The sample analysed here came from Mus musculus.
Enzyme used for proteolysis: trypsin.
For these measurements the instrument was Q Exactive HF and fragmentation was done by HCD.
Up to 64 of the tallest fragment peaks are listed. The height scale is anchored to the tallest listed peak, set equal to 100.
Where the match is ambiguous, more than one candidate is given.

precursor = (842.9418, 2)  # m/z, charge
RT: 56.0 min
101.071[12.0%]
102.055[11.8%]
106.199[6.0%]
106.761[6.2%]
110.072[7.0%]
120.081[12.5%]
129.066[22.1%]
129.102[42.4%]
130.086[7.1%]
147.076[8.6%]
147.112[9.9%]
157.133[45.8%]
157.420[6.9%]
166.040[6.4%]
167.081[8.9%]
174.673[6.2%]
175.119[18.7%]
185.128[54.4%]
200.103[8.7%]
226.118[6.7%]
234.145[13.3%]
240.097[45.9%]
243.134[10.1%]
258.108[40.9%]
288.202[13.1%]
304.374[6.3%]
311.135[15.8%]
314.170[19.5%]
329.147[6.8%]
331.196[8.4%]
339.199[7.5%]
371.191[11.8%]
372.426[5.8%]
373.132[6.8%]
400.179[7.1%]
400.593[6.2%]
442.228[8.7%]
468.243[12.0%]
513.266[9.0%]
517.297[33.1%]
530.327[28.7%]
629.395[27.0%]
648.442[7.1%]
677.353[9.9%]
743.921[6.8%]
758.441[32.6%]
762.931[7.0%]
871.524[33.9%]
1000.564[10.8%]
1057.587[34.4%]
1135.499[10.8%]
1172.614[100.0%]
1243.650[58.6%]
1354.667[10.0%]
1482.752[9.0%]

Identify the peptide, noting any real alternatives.
ALEEANADLEVK[Glutaryl]IR
Match probability: 0.90

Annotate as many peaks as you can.
175.119	y1
288.202	y2
530.327	y3
629.395	y4
758.441	y5
871.524	y6
1057.587	y8
185.128	b2
314.170	b3
677.353	y11-H2O^2+
1482.752	y12-H2O
157.133	a2
102.055	immonium E

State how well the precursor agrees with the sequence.
The deviation from the calculated m/z of 842.9412 is +0.7 ppm.